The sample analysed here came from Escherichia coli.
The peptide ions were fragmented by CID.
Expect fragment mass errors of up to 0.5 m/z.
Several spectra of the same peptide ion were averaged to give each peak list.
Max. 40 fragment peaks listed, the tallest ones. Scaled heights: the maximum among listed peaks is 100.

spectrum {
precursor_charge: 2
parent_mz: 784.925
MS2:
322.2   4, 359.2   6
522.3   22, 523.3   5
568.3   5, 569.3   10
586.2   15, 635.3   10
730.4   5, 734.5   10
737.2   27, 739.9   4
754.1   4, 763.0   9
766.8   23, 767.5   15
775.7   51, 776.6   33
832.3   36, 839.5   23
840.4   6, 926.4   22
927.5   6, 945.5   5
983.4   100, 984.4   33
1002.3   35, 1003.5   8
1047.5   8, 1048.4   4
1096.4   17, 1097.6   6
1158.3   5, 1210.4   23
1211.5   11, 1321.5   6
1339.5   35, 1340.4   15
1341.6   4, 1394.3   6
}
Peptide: TKENLGSGFISLFR (secure)
Cleavages seen: 10 of 13
Source protein: Signal recognition particle receptor FtsY (ftsY, P10121)
Position in protein: 206-219
Organism: Escherichia coli
Order not fixed by the main ion series: G8-F9, S11-L12, F13-R14
Labelled peaks:
  322.2 y2
  359.2 b3
  522.3 y4
  523.3 y4+i
  568.3 b5-18
  569.3 b5-17
  586.2 b5
  635.3 y5
  730.4 b7
  734.5 y13(2+)
  775.7 p-18(2+)
  839.5 y7
  840.4 y7+i
  926.4 y8
  927.5 y8+i
  983.4 y9
  984.4 y9+i
  1047.5 b10
  1048.4 b10+i
  1096.4 y10
  1097.6 y10+i
  1210.4 y11
  1211.5 y11+i
  1321.5 y12-18
  1339.5 y12
  1340.4 y12+i